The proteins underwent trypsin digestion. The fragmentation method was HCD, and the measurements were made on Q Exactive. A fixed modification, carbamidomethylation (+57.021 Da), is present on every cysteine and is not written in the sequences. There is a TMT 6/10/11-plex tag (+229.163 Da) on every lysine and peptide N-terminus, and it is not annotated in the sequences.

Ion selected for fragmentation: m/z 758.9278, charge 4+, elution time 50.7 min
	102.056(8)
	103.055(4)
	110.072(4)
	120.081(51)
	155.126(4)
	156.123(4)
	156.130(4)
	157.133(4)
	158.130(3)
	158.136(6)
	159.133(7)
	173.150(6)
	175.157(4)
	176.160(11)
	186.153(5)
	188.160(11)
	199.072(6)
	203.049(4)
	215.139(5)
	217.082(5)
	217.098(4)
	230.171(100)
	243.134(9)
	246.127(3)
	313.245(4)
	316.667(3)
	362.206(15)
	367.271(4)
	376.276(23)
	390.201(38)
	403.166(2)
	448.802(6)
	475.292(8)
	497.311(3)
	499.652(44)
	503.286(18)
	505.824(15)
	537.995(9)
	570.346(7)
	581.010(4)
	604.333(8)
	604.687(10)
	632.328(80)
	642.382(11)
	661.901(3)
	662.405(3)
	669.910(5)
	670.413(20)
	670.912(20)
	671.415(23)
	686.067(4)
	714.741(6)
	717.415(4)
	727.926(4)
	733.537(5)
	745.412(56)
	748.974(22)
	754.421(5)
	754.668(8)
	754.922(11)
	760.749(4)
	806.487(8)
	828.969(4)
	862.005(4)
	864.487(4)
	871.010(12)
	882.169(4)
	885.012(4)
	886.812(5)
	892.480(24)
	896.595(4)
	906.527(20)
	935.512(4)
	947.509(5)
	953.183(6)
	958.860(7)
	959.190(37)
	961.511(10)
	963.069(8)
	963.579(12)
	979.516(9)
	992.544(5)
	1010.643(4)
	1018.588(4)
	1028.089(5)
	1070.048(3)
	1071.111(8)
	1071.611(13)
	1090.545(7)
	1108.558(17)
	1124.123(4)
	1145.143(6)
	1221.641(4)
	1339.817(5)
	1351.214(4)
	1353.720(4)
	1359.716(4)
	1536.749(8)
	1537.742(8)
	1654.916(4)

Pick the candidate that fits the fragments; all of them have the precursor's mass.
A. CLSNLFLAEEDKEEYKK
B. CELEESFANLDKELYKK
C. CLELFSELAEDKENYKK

Answer: C (CLELFSELAEDKENYKK).

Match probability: 99%
Peak identities: immonium E (102.056), immonium F (120.081), int. SE-H2O (199.072), int. LE-CO (215.139), int. SE (217.082), cleaved tag (230.171), int. LE (243.134), a1 (362.206), y2++ (367.271), y1 (376.276), b1 (390.201), y3++ (448.802), a2 (475.292), y4-NH3++ (497.311), y6+++ (499.652), b2 (503.286), y4++ (505.824), y7+++ (537.995), y5++ (570.346), y8+++ (581.010), a3 (604.333), y9+++ (604.687), b3 (632.328), y10+++ (642.382), a4 (717.415), y2 (733.537), b4 (745.412), y6++ (748.974), p-H2O++++ (754.421), p-NH3++++ (754.668), p-NH3++++ isotope (754.922), y7++ (806.487), y8-H2O++ (862.005), a5 (864.487), y8++ (871.010), b5 (892.480), y3 (896.595), y9++ (906.527), b12++ (947.509), b6-H2O (961.511), y10++ (963.069), y10++ isotope (963.579), b6 (979.516), y4 (1010.643), y11-H2O++ (1018.588), y12++ (1071.111), y12++ isotope (1071.611), b7-H2O (1090.545), b7 (1108.558), b8 (1221.641), b11 (1536.749), b11 isotope (1537.742)